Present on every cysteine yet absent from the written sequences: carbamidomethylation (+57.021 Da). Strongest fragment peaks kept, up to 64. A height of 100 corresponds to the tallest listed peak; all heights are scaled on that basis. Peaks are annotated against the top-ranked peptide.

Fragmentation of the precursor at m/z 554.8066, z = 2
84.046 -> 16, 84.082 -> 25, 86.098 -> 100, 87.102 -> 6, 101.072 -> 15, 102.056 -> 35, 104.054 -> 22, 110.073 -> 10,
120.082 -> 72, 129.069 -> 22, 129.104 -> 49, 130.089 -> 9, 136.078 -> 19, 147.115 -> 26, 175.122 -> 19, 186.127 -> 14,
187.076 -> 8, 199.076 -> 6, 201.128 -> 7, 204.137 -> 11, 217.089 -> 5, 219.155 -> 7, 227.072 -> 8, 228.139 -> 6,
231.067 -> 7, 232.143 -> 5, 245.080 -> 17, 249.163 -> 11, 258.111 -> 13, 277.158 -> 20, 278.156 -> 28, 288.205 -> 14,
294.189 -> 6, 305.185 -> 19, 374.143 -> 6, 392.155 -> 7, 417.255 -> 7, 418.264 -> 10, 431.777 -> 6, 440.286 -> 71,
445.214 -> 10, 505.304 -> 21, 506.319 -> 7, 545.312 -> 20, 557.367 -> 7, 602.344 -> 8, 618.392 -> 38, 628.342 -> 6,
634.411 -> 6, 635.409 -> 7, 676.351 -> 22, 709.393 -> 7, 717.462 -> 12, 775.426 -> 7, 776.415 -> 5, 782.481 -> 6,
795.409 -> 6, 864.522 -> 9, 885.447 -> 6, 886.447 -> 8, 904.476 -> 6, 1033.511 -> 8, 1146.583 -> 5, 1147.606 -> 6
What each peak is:
147.115 y1 +K
204.137 y2 +G
305.185 y3 +T
418.264 y4 +I
505.304 y5 +S
618.392 y6 +L
717.462 y7 +V
864.522 y8 +F
245.080 b2 +ED
392.155 b3 +F
129.104 y1-H2O
130.089 y1-NH3
186.127 y2-H2O
227.072 b2-H2O
374.143 b3-H2O
102.056 a1
217.089 a2
84.046 imm. E-H2O
84.082 imm. K-NH3
86.098 imm. L/I
120.082 imm. F
87.102 imm. L/I isotope
Plausible peptides: {"EDFVLSITGK": "70%", "EDFVLTVTGK": "30%"}
The evidence is split between these peptides.
Neutral mass: 1107.599 Da

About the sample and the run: Organism of origin: Homo sapiens. The proteins were cleaved with trypsin. Fragmentation by HCD; spectra measured on Q Exactive.